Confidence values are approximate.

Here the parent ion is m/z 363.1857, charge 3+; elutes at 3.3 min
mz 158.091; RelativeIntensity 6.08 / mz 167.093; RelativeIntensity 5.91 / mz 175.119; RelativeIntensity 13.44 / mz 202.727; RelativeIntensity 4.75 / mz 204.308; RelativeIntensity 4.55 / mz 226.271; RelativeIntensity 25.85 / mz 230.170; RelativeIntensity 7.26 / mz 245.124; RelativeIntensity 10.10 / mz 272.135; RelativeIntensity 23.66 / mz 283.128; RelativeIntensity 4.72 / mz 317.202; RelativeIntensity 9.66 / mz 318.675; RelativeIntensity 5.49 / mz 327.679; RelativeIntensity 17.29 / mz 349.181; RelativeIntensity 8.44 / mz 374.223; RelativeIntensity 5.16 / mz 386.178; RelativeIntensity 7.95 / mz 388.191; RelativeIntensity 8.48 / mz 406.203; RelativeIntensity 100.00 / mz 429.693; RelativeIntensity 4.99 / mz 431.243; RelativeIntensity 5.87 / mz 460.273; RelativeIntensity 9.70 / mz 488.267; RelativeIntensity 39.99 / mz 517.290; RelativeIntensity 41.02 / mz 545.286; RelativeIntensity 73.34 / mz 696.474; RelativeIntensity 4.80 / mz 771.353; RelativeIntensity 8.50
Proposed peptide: (+229.16)-SGGGGHGSSR (0.99)
Error: -1.5 ppm; Explained intensity: 83%; Cleavages seen: 8 of 9; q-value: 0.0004; Protein match: ATP-dependent RNA helicase DDX3X (DDX3X, O00571); Location: 623-632; Species: Homo sapiens; Measured neutral mass: 1086.535 Da
Fragment matches: y1 (175.119), y3 (349.181), y4 (406.203), y5^2+ (272.135), y9 (771.353), y9^2+ (386.178), b1 (317.202), b2 (374.223), b3 (431.243), b4 (488.267), b5 (545.286), y1-NH3 (158.091), y2-NH3 (245.124), y4-H2O (388.191), a4 (460.273), a5 (517.290), cleaved tag (230.170)

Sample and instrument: Sample source (organism): Homo sapiens. Sample conditions: strain: SaOS-2; material: osteosarcoma cells; tmt mix: MST4 overexpression and empty vector control, three replicates each. Protein digestion was performed with trypsin. Spectra were recorded on Orbitrap Fusion using HCD fragmentation.